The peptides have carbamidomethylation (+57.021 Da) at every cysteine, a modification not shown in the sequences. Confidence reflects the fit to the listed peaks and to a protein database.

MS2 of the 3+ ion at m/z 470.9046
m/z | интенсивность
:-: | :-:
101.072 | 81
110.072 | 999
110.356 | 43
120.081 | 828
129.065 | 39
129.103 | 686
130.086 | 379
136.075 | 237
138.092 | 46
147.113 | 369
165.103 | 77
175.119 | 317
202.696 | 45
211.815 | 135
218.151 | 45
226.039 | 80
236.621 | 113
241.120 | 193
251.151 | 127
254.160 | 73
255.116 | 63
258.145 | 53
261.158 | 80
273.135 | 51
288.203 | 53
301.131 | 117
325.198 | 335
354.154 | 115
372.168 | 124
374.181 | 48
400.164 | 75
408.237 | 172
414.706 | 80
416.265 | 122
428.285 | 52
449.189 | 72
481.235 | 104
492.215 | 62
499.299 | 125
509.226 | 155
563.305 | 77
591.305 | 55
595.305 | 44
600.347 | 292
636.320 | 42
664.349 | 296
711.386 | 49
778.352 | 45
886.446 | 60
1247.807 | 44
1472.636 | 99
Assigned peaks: imm(Q) = 101.072, imm(F) = 120.081, y_1 = 175.119, b_4^2+ = 236.621, b_2 = 254.160, y_2 = 288.203, b_3 = 325.198, b_6^2+ = 374.181, b_4-CH4SO = 408.237, y_3 = 416.265, y_4-CH4SO = 499.299, y_4 = 563.305, y_5-CH4SO = 600.347, y_5 = 664.349
Leading candidate: RPAM[+15.9949]FQTM[+15.9949]QLR
Match probability: 99%
Also possible: none found
Modified residues: oxidation on M4 and oxidation on M8
Mass error: +0.8 ppm
Share of listed intensity explained: 36%
Protein match: Aspartate--tRNA(Asp/Asn) ligase (aspS, O32038)
Taxon: Bacillus subtilis
Residues the ladder does not order: R1-P2, F5-Q6

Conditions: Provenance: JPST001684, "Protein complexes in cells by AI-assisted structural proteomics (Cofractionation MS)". The sample originates from Bacillus subtilis subsp. subtilis str. 168. Conditions of this sample: strain: 168. The protease used was trypsin. Acquisition was done on Q Exactive.